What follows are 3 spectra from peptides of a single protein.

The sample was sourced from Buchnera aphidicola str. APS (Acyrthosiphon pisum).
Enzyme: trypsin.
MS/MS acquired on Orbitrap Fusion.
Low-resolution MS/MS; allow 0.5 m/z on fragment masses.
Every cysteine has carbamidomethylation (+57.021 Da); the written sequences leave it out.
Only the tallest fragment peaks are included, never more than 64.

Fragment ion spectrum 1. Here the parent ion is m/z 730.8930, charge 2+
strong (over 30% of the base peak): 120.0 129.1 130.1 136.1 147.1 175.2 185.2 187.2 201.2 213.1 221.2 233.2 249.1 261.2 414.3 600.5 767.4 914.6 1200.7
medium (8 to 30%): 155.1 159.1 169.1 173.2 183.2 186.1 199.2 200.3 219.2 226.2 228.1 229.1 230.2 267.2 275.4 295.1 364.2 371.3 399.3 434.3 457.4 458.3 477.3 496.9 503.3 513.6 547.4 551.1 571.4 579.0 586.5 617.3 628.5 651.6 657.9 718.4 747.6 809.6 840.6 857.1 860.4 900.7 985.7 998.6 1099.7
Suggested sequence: FITNAFSEIYKK
Match confidence: firm
Ions assigned: 233.2 a2, 129.1 y1-18, 1200.7 y10, 147.1 y1, 261.2 b2, 136.1 Y immonium, 914.6 y7, 767.4 y6, 1099.7 y9, 547.4 b5, 275.4 y2, 985.7 y8

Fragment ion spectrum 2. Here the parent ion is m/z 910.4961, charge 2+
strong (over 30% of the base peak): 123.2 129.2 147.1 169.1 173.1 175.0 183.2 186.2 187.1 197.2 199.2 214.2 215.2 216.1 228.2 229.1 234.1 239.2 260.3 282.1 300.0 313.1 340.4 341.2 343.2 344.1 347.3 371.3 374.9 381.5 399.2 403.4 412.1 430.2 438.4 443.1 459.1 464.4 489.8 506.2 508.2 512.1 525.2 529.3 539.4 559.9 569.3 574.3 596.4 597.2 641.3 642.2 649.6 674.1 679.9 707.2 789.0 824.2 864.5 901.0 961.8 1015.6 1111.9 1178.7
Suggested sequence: VSLNDIYNVEVNIISK
Match confidence: firm
Ions assigned: 1178.7 y10, 574.3 y5, 529.3 b5, 147.1 y1, 169.1 b2-18, 282.1 b3-18, 1015.6 y9, 347.3 y3, 234.1 y2

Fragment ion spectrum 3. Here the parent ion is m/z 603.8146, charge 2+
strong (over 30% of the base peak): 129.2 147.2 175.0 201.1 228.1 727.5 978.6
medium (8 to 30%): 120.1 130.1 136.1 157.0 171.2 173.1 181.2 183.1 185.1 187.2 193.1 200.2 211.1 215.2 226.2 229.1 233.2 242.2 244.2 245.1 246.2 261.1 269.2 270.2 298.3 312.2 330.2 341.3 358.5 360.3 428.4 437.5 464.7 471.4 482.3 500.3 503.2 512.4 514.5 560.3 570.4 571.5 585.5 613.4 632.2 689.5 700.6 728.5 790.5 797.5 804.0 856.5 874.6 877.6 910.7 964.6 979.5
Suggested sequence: DITSTESLVNK
Match confidence: firm
Ions assigned: 201.1 a2, 978.6 y9, 129.2 y1-18, 147.2 y1, 261.1 y2, 312.2 b3-18, 877.6 y8, 244.2 y2-17, 330.2 b3, 500.3 b5-18, 560.3 y5, 979.5 y9+i, 211.1 b2-18, 689.5 y6, 790.5 y7, 360.3 y3

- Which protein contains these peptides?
  Flagellar motor switch protein FliM (fliM, P57182).

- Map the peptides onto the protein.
  DITSTESLVNK (121-131), FITNAFSEIYKK (136-147), VSLNDIYNVEVNIISK (228-243).

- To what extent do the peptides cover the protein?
  The protein has 315 residues and they cover 39 of them (12%).